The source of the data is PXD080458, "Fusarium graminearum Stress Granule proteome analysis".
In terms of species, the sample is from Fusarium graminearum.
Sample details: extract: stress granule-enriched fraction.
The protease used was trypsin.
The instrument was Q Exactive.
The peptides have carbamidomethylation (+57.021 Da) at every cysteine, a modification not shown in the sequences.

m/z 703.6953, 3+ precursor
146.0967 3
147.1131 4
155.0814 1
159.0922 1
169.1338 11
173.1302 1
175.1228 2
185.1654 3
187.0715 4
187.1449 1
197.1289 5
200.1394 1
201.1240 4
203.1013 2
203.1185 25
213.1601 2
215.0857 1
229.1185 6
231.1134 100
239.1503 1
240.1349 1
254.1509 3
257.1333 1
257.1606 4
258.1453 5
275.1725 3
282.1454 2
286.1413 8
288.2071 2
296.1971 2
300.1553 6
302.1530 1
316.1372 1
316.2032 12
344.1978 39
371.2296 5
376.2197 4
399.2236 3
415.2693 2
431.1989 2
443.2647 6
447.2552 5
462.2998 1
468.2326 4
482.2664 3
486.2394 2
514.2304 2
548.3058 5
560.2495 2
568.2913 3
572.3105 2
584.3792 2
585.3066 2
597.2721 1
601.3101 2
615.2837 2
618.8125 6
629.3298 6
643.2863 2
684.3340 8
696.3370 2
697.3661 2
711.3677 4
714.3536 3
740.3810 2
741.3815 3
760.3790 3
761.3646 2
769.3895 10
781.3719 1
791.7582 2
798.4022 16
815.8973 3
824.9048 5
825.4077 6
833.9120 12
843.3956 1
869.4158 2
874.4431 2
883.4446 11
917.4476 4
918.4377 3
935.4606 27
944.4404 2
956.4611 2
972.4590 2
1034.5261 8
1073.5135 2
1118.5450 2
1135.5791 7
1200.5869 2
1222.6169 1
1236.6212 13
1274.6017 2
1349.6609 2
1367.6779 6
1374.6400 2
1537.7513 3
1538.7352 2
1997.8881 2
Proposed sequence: [+26.0157]-FGIVEGLMTTVHSYTATQK [0.90]
Cleavages seen: 17 of 18
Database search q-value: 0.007
Precursor neutral mass: 2108.064 Da
Residues whose order the peaks leave open: F1-G2
What each peak is: 147.1131 y1 | 275.1725 y2 | 376.2197 y3 | 447.2552 y4 | 548.3058 y5 | 711.3677 y6 | 798.4022 y7 | 935.4606 y8 | 468.2326 y8^2 | 1034.5261 y9 | 1135.5791 y10 | 568.2913 y10^2 | 1236.6212 y11 | 618.8125 y11^2 | 1367.6779 y12 | 684.3340 y12^2 | 1537.7513 y14 | 769.3895 y14^2 | 833.9120 y15^2 | 883.4446 y16^2 | 231.1134 b2 | 344.1978 b3 | 443.2647 b4 | 572.3105 b5 | 629.3298 b6 | 257.1606 y2-H2O | 258.1453 y2-NH3 | 781.3719 y7-NH3 | 917.4476 y8-H2O | 918.4377 y8-NH3 | 1118.5450 y10-NH3 | 1349.6609 y12-H2O | 760.3790 y14-H2O^2 | 824.9048 y15-H2O^2 | 825.4077 y15-NH3^2 | 874.4431 y16-H2O^2 | 146.0967 a1 | 203.1185 a2 | 316.2032 a3 | 415.2693 a4 | 173.1302 int(TV-CO) | 185.1654 int(IV-CO) | 187.0715 int(EG) | 201.1240 int(TV) | 203.1013 int(TT) | 213.1601 int(IV) | 229.1185 int(VE) | 282.1454 int(EGL-H2O) | 286.1413 int(VEG) | 300.1553 int(EGL) | 302.1530 int(GLM) | 399.2236 int(GIVE) | 431.1989 int(EGLM)